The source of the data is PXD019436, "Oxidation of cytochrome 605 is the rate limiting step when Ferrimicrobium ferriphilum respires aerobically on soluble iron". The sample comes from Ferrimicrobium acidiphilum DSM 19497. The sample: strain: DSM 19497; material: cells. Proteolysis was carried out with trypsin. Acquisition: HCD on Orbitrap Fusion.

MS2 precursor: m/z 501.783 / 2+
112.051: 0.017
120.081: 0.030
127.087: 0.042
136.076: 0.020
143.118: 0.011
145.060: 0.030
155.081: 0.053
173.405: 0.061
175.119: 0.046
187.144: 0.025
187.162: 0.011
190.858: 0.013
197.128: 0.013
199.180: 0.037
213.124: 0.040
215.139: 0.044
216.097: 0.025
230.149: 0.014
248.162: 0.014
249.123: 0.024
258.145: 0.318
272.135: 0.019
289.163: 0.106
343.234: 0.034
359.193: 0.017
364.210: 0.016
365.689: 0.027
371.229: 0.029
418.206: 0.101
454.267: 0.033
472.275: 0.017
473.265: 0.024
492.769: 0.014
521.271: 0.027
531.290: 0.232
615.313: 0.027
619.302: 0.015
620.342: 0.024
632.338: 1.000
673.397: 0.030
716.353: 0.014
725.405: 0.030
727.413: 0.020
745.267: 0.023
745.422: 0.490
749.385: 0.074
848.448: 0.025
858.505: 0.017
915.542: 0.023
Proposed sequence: SGLITIENR (prob. 99%)
PTMs: none; Monoisotopic mass: 1001.5506 Da; Matched intensity: 77%; Bond coverage: 7 of 8; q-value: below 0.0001
Fragment matches:
y5 632.338
y6 745.422
b3 258.145
y4 531.290
y2 289.163
y3 418.206
y1 175.119
int(IT) 215.139
a4 343.234
b5-H2O 454.267
b2 145.060
b4 371.229
y5-NH3 615.313
int(IT-CO) 187.144
y6-H2O 727.413
y2-NH3 272.135
b5 472.275
y7 858.505
y6-H2O^2 364.210
a3 230.149
int(IT-H2O) 197.128